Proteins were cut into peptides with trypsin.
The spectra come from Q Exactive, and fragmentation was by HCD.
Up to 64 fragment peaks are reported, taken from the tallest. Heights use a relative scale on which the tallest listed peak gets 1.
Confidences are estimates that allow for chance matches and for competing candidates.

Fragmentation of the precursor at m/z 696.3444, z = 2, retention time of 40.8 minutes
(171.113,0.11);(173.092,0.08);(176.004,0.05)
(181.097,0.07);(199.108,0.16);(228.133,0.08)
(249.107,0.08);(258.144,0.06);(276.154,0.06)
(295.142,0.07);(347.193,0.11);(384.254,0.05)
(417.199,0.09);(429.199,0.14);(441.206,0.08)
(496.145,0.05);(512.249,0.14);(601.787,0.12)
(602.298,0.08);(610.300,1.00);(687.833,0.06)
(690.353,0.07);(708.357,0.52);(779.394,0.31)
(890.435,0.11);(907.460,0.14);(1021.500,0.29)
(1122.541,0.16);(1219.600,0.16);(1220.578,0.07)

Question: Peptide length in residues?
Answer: A total of 13 residues.

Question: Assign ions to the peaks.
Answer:
610.300	y11²⁺
708.357	y6
779.394	y7
1021.500	y9
1122.541	y10
1219.600	y11
199.108	int. TP
512.249	int. PTNQA
907.460	y8
601.787	y11-NH3²⁺
890.435	y8-NH3
347.193	y3
171.113	int. TP-CO
173.092	b2
181.097	int. TP-H2O
690.353	y6-H2O
276.154	y2
687.833	precursor-NH3²⁺
258.144	y2-H2O

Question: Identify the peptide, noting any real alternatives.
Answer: ATPTNQAPTYAEK
Probability correct: 99%

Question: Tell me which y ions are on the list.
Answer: y2, y3, y6, y7, y8, y9, y10 and y11.